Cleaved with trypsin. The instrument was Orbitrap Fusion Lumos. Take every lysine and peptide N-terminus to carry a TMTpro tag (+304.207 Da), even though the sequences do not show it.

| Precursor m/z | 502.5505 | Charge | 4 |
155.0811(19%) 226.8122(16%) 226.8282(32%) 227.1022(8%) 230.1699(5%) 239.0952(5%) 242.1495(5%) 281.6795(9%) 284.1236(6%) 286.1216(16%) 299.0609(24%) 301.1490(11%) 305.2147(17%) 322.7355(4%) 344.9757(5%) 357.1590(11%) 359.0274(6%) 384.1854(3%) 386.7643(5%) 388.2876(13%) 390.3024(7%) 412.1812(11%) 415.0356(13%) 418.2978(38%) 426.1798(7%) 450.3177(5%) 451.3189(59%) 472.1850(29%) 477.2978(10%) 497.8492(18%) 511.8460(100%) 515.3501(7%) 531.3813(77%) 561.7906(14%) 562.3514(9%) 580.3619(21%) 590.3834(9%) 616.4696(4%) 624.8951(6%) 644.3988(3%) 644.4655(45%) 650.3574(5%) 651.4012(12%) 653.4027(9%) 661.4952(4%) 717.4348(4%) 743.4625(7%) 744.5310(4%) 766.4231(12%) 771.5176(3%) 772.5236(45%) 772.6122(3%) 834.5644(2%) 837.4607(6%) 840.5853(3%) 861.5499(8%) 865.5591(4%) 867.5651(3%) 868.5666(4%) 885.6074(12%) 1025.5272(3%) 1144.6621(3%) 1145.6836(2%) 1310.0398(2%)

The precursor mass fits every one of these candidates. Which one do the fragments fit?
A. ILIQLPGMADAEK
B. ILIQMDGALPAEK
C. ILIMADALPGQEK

ILIQLPGMADAEK, choice A. Matched b and y ions by option: 12 for A, 8 for B and 6 for C.

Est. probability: 0.99
Identified fragments:
internal PG: 155.0811
internal IQ: 242.1495
y2-H2O²⁺: 281.6795
internal PGM: 286.1216
tag ion: 305.2147
internal PGMA: 357.1590
a1: 390.3024
b1: 418.2978
y1: 451.3189
internal PGMAD: 472.1850
b2: 531.3813
y8²⁺: 561.7906
y2-H2O: 562.3514
y2: 580.3619
a3: 616.4696
b3: 644.4655
y3: 651.4012
a4: 744.5310
y4: 766.4231
b4: 772.5236
y5: 837.4607
b5: 885.6074
y7: 1025.5272